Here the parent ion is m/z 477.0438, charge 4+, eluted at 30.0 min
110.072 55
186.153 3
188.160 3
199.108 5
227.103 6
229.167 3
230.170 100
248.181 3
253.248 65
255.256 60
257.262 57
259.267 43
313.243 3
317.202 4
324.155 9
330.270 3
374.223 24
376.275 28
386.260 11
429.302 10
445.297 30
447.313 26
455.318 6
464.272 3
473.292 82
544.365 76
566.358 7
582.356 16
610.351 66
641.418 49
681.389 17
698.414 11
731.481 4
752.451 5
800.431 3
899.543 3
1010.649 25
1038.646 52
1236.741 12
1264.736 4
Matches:
1. (tmt)-SGVHAK(tmt)PEPPAK(tmt) | very strong
PTMs: a TMT 6/10/11-plex tag on the N-terminus, a TMT 6/10/11-plex tag on K6 and a TMT 6/10/11-plex tag on K12
Theoretical neutral mass: 1904.1452 Da
Intensity explained: 72%
Backbone bonds with an ion: 10 of 11
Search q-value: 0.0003
Peak annotations:
110.072 immonium H
199.108 internal-PE-CO
227.103 internal-PE
230.170 whole tag
317.202 b1
324.155 internal-PEP
374.223 b2
376.275 y1
429.302 y2-H2O
445.297 a3
447.313 y2
455.318 internal-K(tmt)P
473.292 b3
544.365 y3
566.358 internal-HAK(tmt)
582.356 a4
610.351 b4
641.418 y4
681.389 b5
752.451 y5-H2O
1010.649 a6
1038.646 b6
1236.741 a8
1264.736 b8

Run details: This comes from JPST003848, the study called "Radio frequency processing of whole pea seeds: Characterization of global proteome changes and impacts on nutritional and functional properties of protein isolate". Origin (species): Lathyrus oleraceus subsp. oleraceus. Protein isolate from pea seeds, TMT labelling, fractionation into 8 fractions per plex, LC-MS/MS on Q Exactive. Sample details: material: seed protein isolate. The proteins had been digested by trypsin. Instrument = Q Exactive.